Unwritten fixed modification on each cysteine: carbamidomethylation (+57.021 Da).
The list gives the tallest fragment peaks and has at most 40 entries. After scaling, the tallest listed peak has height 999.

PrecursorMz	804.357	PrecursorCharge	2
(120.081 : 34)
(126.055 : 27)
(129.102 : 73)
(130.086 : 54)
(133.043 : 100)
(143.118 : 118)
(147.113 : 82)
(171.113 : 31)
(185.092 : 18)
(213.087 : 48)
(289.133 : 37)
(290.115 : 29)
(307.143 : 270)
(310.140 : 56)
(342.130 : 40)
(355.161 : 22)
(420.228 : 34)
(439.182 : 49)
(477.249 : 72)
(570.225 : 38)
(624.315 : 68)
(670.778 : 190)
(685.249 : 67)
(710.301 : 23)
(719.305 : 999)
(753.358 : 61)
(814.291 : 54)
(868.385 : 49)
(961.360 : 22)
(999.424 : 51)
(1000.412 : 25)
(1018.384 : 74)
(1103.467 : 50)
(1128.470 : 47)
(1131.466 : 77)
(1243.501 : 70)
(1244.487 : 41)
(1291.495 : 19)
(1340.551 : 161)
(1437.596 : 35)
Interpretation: GIPPDEMDEFGLCK
Certainty: almost certain
Elemental formula: C69H106N16O24S2
Matched intensity: 92%
From protein: Multifunctional protein CAD (CAD, P27708)
Position in protein: 61-74
Precursor neutral mass: 1606.699 Da
Peptide ends: one end was not made by the enzyme
Peak assignments: 120.081 -> imm(F), 129.102 -> y1-H2O, 130.086 -> y1-NH3, 133.043 -> imm(C(cam)), 143.118 -> a2, 147.113 -> y1, 171.113 -> b2, 185.092 -> internal-PD-CO, 213.087 -> internal-PD, 289.133 -> y2-H2O, 290.115 -> y2-NH3, 307.143 -> y2, 310.140 -> internal-PPD, 342.130 -> internal-PDE, 420.228 -> y3, 439.182 -> internal-PPDE, 477.249 -> y4, 570.225 -> internal-PPDEM, 624.315 -> y5, 670.778 -> y11^2, 685.249 -> internal-PPDEMD, 710.301 -> y12-H2O^2, 719.305 -> y12^2, 753.358 -> y6, 868.385 -> y7, 999.424 -> y8, 1103.467 -> a10, 1128.470 -> y9, 1131.466 -> b10, 1243.501 -> y10, 1340.551 -> y11, 1437.596 -> y12

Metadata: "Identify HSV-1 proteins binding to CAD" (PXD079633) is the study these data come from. This sample is of Homo sapiens origin. Sample details: strain: HEK293T; material: cell lysate; genotype: overexpression of Flag-tagged CAD; treatment: HSV-1 infection. Enzyme used for proteolysis: trypsin. Fragmentation was carried out by HCD, with Q Exactive as the instrument.